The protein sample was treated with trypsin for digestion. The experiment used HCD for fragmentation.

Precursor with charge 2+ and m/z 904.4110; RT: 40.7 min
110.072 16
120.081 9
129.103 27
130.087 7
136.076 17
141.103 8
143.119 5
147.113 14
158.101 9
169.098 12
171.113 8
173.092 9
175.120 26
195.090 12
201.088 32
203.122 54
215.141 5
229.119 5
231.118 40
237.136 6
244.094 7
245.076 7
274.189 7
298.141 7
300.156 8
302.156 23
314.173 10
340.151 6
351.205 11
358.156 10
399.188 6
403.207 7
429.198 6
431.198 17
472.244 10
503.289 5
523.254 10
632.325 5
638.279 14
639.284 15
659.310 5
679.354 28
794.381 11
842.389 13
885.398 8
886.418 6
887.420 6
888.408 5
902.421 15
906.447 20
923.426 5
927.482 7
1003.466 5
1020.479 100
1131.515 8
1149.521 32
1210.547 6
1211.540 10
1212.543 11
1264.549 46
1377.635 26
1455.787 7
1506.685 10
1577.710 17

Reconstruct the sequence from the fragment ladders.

The precursor ion at m/z 904.4110 carries charge 2+, so its neutral mass is 1806.807 Da.

Here is the y series, read from the C-terminus and starting from water plus a proton (19.018):
y1 175.120: +156.102 = R
y2 274.189: +99.069 = V
y(n) 679.354: +405.165 = a stretch of undetermined residues
y(n) 794.381: +115.027 = D
y(n) 923.426: +129.045 = E
y(n) 1020.479: +97.053 = P
y(n) 1149.521: +129.042 = E
y(n) 1264.549: +115.028 = D
y(n) 1377.635: +113.086 = L/I
y(n) 1506.685: +129.050 = E
y(n) 1577.710: +71.025 = A
What remains between the final y ion and the whole peptide (MH+)? 230.10 = possibly E + T, or M + V (order not shown)

Reading the b ions from the N-terminus, with a proton (1.007) as the start:
b2 231.118: +230.111 = possibly M + V (order not shown)
b3 302.156: +71.038 = A
b4 431.198: +129.042 = E
b6 659.310: +228.112 = possibly D + L/I, or E + V, or M + P (order not shown)
b8 885.398: +226.088 = possibly E + P (order not shown)

Result: <gap 230.111>AELDEPED<gap 405.165>VR, incomplete where a mass is shown. Mass does not tell L from I, so L stands for either.

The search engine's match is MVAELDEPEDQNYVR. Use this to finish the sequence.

230.111: MV, 230.109 by calculation
405.165: QNY, 405.165 by calculation
The whole peptide comes to 1806.809 Da, against 1806.807 measured.

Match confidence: secure, 99%
Interpreted peaks: [(136.076, "immonium Y"), (143.119, "int(VA-CO)"), (171.113, "int(VA)"), (173.092, "int(AE-CO)"), (175.120, "y1"), (201.088, "int(AE)"), (203.122, "a2"), (229.119, "int(LD)"), (231.118, "b2"), (244.094, "int(DQ)"), (245.076, "int(DE)"), (274.189, "y2"), (300.156, "int(VAE)"), (302.156, "b3"), (314.173, "int(AEL)"), (429.198, "int(AELD)"), (431.198, "b4"), (659.310, "b6"), (679.354, "y5"), (794.381, "y6"), (885.398, "b8"), (923.426, "y7"), (1020.479, "y8"), (1131.515, "y9-H2O"), (1149.521, "y9"), (1264.549, "y10"), (1377.635, "y11"), (1506.685, "y12"), (1577.710, "y13")]